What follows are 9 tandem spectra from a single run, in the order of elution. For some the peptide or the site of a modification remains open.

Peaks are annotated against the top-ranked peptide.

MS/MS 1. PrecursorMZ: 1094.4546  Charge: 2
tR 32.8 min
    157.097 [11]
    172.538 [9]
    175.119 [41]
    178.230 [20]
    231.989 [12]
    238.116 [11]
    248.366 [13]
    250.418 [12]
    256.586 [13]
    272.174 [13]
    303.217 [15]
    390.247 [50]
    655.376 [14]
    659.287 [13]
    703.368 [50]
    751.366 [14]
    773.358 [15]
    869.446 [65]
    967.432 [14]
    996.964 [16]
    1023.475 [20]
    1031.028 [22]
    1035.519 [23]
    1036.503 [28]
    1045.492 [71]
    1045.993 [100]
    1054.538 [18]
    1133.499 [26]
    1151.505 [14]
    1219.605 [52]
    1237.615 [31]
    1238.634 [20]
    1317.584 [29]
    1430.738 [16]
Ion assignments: 175.119 [y1], 303.217 [y2], 390.247 [y3], 659.287 [y12-H3PO4^2], 703.368 [y6], 773.358 [b8], 869.446 [y8-H3PO4], 967.432 [y8], 1036.503 [b11-H2O], 1045.492 [precursor-H3PO4^2], 1045.993 [precursor-H3PO4^2 13C], 1133.499 [y10-H3PO4], 1317.584 [y12-H3PO4]
Candidates, best first:
* M[Oxidation]GPSSSPIPSPS[Phospho]PS[Phospho]PTDSKR (55%)
* M[Oxidation]GPSSSPIPS[Phospho]PSPS[Phospho]PTDSKR (30%)

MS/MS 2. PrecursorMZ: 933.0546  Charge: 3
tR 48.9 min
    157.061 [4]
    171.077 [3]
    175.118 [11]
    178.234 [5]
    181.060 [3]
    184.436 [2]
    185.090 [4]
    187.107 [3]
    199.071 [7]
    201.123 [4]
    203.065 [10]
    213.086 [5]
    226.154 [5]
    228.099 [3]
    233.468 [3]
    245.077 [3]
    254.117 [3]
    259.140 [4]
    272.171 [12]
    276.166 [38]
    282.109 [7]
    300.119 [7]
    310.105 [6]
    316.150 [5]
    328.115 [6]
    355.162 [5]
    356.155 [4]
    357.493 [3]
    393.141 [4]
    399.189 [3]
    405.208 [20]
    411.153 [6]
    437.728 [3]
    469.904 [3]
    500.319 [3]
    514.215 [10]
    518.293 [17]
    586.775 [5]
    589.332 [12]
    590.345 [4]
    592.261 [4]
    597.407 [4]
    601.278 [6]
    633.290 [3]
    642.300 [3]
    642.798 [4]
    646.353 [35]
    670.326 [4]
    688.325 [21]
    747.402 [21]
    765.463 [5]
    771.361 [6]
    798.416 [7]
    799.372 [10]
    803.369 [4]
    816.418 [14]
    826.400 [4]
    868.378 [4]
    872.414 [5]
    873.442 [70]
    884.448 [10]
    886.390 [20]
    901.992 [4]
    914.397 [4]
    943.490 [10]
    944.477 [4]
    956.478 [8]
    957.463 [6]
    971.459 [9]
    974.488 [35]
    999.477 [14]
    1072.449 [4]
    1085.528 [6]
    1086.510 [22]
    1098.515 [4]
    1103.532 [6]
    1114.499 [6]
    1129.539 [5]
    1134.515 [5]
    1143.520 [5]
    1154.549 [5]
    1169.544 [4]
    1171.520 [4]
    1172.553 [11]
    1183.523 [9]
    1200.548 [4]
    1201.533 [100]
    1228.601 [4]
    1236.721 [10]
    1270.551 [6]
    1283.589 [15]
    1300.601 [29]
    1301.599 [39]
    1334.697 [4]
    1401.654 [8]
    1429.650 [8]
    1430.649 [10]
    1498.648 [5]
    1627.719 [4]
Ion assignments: 175.118 [y1], 185.090 [internal-PS], 187.107 [internal-SV], 201.123 [internal-IS], 203.065 [b2], 259.140 [y2-NH3], 276.166 [y2], 316.150 [b3], 399.189 [internal-PSVD], 405.208 [y3], 514.215 [b5-H2O], 518.293 [y4], 589.332 [y5], 592.261 [b11-H2O^2], 601.278 [b11^2], 642.300 [b12-NH3^2], 642.798 [b12-NH3^2 13C], 646.353 [y6], 670.326 [b6-H2O], 688.325 [b6], 747.402 [y7], 816.418 [y8-H3PO4], 872.414 [b8], 873.442 [y9-H3PO4], 914.397 [y8], 974.488 [y10-H3PO4], 1086.510 [b10], 1103.532 [y11-H3PO4], 1183.523 [b11-H2O], 1201.533 [b11], 1270.551 [y12-H3PO4], 1283.589 [b12-NH3], 1300.601 [b12], 1301.599 [b12 13C], 1401.654 [a13], 1429.650 [b13], 1430.649 [b13 13C], 1498.648 [b14-H3PO4], 1627.719 [b15-H3PO4]
Candidates, best first:
* SDISERPSVDDVES[Phospho]ETGS[Phospho]TGALETR (98%)

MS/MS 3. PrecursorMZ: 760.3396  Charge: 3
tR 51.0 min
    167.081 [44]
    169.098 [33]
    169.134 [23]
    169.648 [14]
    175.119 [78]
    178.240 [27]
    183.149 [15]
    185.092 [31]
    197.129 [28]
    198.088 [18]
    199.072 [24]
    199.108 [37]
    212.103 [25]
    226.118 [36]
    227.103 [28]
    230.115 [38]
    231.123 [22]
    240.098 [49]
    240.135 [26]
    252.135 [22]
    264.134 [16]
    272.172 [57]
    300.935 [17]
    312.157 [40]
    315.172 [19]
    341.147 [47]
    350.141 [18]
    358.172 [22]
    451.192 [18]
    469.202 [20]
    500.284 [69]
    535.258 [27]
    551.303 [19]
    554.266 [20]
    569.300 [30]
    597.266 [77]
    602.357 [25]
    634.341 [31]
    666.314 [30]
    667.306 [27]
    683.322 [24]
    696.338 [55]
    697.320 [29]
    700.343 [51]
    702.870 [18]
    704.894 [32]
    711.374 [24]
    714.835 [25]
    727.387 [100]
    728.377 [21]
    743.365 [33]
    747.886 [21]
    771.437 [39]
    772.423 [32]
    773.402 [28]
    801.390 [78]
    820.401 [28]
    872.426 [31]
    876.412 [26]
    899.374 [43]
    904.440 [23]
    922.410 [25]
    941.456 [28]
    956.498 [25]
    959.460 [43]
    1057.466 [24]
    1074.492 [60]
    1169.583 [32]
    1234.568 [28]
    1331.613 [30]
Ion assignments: 175.119 [y1], 212.103 [a2], 240.098 [b2], 312.157 [internal-PVD], 341.147 [b3], 358.172 [internal-QTQ], 451.192 [b4-H2O], 469.202 [b4], 500.284 [y4], 569.300 [y5-H3PO4], 597.266 [b5], 696.338 [b6], 700.343 [y6-H3PO4], 743.365 [y14-H3PO4^2], 801.390 [y7-H3PO4], 872.426 [y8-H3PO4], 899.374 [y7], 959.460 [y9-H3PO4], 1074.492 [y10-H3PO4]
Candidates, best first:
* [Gln->pyro-Glu]-QQTQQVQSPVDSATMS[Phospho]PVER (99%)

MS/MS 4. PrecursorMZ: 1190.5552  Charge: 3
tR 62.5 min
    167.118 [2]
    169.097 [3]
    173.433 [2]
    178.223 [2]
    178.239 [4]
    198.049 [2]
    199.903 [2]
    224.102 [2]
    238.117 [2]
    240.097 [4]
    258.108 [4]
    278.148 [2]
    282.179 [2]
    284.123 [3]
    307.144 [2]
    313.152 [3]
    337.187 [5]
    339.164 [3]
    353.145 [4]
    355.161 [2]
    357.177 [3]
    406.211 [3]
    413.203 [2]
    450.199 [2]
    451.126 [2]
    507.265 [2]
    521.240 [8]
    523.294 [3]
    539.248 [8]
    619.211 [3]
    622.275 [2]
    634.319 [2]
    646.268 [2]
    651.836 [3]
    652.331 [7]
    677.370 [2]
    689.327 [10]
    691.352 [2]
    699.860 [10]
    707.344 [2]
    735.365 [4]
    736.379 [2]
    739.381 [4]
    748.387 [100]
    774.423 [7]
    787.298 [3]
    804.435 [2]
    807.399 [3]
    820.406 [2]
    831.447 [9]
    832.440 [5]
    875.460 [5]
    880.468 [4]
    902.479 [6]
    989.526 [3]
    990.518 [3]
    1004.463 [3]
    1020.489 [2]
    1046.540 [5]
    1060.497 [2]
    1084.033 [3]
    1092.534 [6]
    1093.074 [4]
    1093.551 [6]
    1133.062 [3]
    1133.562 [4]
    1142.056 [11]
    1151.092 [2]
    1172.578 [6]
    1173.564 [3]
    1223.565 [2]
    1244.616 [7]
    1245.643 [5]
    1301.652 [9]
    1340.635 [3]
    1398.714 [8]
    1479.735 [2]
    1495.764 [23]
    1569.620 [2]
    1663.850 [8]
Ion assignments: 169.097 [internal-PA], 240.097 [b2-H2O], 258.108 [b2], 282.179 [internal-IPA], 284.123 [internal-PAD], 313.152 [internal-GPTG], 337.187 [internal-PPAA], 339.164 [b3-H2O], 357.177 [b3], 406.211 [internal-PGPPG], 413.203 [internal-SDIP], 523.294 [y5], 539.248 [internal-PPAASD], 619.211 [internal-PADS[Phospho]PA], 677.370 [y7], 691.352 [y16-NH3^2], 699.860 [y16^2], 739.381 [y17-H2O^2], 748.387 [y17^2], 774.423 [y8], 804.435 [b8-H3PO4], 831.447 [y9], 832.440 [y19^2], 875.460 [b9-H3PO4], 902.479 [y10], 989.526 [y11], 1046.540 [y12], 1092.534 [y25-H3PO4^2], 1244.616 [y14], 1301.652 [y15], 1398.714 [y16], 1495.764 [y17], 1663.850 [y19]
Candidates, best first:
* EQVVT[Phospho]PPAASDIPADS[Phospho]PAPAPPGPTGSAGPPGPPGPR (80%)
* EQVVT[Phospho]PPAAS[Phospho]DIPADSPAPAPPGPTGSAGPPGPPGPR (5%)

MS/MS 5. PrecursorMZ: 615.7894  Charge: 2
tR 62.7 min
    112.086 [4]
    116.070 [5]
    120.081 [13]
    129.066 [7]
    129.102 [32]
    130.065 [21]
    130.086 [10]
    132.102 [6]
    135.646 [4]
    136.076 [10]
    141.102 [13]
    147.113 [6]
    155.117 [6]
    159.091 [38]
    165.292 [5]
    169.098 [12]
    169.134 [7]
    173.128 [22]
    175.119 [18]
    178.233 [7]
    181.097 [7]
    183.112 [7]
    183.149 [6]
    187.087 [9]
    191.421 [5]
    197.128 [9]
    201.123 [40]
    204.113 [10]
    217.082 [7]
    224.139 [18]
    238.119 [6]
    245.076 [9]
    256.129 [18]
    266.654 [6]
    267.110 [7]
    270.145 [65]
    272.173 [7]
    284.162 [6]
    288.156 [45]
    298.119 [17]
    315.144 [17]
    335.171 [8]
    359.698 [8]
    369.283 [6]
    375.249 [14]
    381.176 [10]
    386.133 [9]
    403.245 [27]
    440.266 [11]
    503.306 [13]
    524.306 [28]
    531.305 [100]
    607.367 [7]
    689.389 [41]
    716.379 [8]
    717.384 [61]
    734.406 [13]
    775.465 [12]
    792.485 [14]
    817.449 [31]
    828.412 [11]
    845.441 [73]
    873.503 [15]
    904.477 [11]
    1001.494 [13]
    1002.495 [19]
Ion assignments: 112.086 [imm R-NH3], 120.081 [imm F], 132.102 [y1], 159.091 [imm W], 201.123 [y2-H3PO4], 288.156 [y3-H3PO4], 375.249 [a3], 386.133 [y3], 403.245 [b3], 503.306 [a4], 531.305 [b4], 689.389 [a5], 717.384 [b5], 817.449 [a6], 828.412 [b6-NH3], 845.441 [b6], 1001.494 [b8-H3PO4]
Candidates, best first:
* RFVQWQSS[Phospho]I (70%)
* RFVQWQS[Phospho]SI (25%)

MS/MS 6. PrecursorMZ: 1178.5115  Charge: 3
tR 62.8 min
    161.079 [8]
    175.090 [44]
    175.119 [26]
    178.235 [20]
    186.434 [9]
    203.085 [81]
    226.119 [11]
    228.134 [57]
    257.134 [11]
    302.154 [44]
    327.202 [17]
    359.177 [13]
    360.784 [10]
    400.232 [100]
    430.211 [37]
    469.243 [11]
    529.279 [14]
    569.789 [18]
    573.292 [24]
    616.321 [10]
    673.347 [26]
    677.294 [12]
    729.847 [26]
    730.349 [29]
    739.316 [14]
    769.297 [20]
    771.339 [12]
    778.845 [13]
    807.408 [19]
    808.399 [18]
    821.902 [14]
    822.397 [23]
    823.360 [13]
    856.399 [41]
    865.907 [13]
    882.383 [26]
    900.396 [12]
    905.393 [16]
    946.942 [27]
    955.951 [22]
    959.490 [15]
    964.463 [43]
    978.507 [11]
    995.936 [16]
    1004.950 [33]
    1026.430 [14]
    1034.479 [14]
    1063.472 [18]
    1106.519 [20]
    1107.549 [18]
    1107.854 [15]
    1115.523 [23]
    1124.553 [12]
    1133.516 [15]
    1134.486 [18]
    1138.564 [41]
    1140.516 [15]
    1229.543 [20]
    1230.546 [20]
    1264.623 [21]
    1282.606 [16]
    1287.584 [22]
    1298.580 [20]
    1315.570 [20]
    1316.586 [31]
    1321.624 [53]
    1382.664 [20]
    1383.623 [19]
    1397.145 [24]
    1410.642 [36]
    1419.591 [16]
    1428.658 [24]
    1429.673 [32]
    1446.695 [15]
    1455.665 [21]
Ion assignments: 175.090 [a2], 175.119 [y1], 203.085 [b2], 226.119 [internal-PQ], 228.134 [internal-VQ], 302.154 [b3], 327.202 [internal-VQV], 359.177 [internal-MVQ], 400.232 [y3], 430.211 [b4], 529.279 [b5], 673.347 [y6-H3PO4], 729.847 [y14-H3PO4^2], 730.349 [y14-H3PO4^2 13C], 778.845 [y14^2], 905.393 [y17-H3PO4^2], 964.463 [y8-H3PO4], 1287.584 [a12], 1315.570 [b12], 1321.624 [y13-H3PO4], 1410.642 [b13-H2O], 1419.591 [y13], 1428.658 [b13], 1429.673 [b13 13C]
Candidates, best first:
* AMVQVSDQTMHSIPTS[Phospho]PSHGSAAAYQGFS[Phospho]PQR (90%)

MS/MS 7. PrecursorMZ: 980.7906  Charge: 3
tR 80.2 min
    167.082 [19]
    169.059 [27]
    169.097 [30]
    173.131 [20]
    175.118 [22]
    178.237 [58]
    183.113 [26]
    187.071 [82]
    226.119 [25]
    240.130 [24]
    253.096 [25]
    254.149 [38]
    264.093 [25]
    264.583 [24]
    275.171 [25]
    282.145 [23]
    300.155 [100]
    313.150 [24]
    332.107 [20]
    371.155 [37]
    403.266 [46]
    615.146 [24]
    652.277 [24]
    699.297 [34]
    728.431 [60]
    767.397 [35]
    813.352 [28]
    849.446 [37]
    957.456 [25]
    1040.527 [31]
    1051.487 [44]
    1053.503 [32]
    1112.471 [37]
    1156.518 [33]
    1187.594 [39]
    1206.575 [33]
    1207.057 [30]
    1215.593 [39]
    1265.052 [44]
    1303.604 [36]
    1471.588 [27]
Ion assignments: 169.059 [b2-H2O], 187.071 [b2], 275.171 [y3], 282.145 [b3-H2O], 300.155 [b3], 371.155 [internal-PASD], 403.266 [y4], 728.431 [y7], 1051.487 [y10-H2O], 1156.518 [y11], 1303.604 [y12]
Candidates, best first:
* EGLLPASDQEAGGPSDIFSSSS[Phospho]PLDKGAK (55%)
* EGLLPASDQEAGGPSDIFSS[Phospho]SSPLDKGAK (15%)
* EGLLPASDQEAGGPSDIFSSS[Phospho]SPLDKGAK (10%)
* EGLLPASDQEAGGPSDIFS[Phospho]SSSPLDKGAK (10%)

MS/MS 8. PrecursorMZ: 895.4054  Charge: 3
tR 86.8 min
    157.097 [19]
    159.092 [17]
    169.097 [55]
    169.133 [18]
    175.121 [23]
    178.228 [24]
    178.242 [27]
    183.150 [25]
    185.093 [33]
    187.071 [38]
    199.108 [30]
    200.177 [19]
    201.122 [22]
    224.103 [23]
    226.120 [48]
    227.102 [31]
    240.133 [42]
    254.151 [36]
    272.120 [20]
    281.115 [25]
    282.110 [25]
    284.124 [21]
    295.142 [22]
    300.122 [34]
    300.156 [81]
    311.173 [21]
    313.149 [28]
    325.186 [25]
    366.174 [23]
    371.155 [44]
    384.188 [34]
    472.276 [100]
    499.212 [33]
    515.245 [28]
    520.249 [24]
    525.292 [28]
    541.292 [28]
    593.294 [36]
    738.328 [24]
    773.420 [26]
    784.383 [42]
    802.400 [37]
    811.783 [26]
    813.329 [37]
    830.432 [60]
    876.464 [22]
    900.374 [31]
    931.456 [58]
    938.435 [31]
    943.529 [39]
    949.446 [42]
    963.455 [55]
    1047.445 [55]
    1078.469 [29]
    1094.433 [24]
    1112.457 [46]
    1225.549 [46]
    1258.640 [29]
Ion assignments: 187.071 [b2], 300.156 [b3], 371.155 [internal-PASD], 472.276 [y4], 499.212 [internal-PASDQ], 541.292 [y5-H3PO4], 802.400 [y8-H3PO4], 813.329 [y7], 900.374 [y8], 949.446 [y9-H3PO4], 1047.445 [y9], 1225.549 [b13]
Candidates, best first:
* EGLLPASDQEAGGPSDIFSSSS[Phospho]PLDK (85%)

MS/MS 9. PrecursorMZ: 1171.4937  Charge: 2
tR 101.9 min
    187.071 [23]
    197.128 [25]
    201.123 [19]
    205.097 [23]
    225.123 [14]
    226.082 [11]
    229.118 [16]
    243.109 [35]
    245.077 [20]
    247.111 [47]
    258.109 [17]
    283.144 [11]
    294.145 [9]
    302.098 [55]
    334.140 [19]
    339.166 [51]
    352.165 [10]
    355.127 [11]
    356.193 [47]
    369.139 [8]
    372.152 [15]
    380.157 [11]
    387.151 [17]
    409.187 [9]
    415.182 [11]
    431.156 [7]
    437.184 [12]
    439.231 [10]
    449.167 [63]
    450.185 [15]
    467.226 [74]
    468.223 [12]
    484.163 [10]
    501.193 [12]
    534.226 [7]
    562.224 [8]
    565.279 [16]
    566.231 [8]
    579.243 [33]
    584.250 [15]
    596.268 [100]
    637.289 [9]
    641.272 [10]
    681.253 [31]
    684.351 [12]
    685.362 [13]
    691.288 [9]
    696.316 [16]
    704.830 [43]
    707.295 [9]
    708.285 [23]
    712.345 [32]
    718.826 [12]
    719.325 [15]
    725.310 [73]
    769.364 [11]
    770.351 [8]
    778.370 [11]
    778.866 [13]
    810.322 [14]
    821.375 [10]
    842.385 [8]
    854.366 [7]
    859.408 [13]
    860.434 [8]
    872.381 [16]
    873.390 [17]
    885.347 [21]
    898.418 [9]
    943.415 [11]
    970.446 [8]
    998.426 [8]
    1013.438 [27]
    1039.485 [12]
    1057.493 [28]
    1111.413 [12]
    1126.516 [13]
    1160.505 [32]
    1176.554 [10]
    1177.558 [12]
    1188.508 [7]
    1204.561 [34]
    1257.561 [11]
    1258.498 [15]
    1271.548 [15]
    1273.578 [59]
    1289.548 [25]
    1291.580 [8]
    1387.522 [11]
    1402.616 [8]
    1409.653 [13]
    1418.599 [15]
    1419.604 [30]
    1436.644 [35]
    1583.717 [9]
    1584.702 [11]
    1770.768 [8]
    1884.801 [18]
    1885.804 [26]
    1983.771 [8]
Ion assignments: 197.128 [a2], 225.123 [b2], 247.111 [y2], 302.098 [internal-GED], 334.140 [internal-FGE], 339.166 [b3], 356.193 [internal-INQ], 369.139 [internal-QEE-H2O], 372.152 [internal-NQE], 387.151 [internal-QEE], 415.182 [internal-GEDL], 439.231 [a4], 449.167 [internal-FGED], 467.226 [b4], 501.193 [internal-NQEE], 579.243 [b5-NH3], 596.268 [b5], 707.295 [b6-H2O], 708.285 [b6-NH3], 718.826 [b12-H3PO4^2], 719.325 [b12-H3PO4^2 13C], 725.310 [b6], 854.366 [b7-H2O], 872.381 [b7], 873.390 [b7 13C], 1039.485 [b9-H2O], 1057.493 [b9], 1204.561 [b10], 1273.578 [b11-H3PO4], 1436.644 [b12-H3PO4], 1583.717 [b13-H3PO4], 1884.801 [b16-H3PO4], 1885.804 [b16-H3PO4 13C]
Candidates, best first:
* [Gln->pyro-Glu]-QINQEEFKGFS[Phospho]YFGEDLMP (99%)

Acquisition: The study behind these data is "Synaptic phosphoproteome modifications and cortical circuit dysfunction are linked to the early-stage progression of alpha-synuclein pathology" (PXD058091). The biological source of the sample is Mus musculus. The sample: strain: C57; material: sensorimotor cortex homogenate; treatment: monomeric alpha-synuclein (control); time: 3 months post-injection; extract: phosphopeptide enrichment (PolyMAC). Enzymatic digestion was performed using trypsin. Instrument: Orbitrap Fusion Lumos, HCD.